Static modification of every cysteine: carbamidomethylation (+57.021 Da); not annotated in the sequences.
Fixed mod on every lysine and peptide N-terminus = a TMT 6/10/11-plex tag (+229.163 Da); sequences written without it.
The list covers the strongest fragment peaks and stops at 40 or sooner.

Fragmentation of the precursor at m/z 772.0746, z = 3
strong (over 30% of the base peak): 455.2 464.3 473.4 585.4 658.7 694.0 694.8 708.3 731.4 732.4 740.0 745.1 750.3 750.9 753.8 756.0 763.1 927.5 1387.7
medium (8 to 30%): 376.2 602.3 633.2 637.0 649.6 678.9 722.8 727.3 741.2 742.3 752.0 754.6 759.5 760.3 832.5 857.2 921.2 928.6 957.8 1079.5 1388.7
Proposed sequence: EVVEEAATEEAPVEEPK, confident
Mods: only the fixed ones
Theoretical neutral mass: 2313.1993 Da
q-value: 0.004
Protein's organism: Paratrimastix pyriformis
Neutral mass: 2313.202 Da
Termini: one end was not made by the enzyme
Order not fixed by the main ion series: E1-E5, A6-E10, P12-V13
Peak annotations: y1 (376.2); y2-H2O (455.2); y6(2+) (464.3); y2 (473.4); b9-H2O(2+) or y3-NH3 (585.4); y3 (602.3); b10(2+) (658.7); y4 (731.4); y12(2+) (750.3); b14(2+) (857.2); y6 (927.5); y6 iso1 (928.6); b11 (1387.7); b11 iso1 (1388.7)

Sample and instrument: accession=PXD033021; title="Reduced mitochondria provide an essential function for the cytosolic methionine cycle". The sample material stems from Paratrimastix pyriformis. Sample details: material: cells; tmt channels: differential centrifugation subcellular fractions (LOPIT). Digestion enzyme: trypsin. Which instrument and fragmentation? Orbitrap Fusion and CID. The fragment scans are low resolution (about ±0.5 m/z).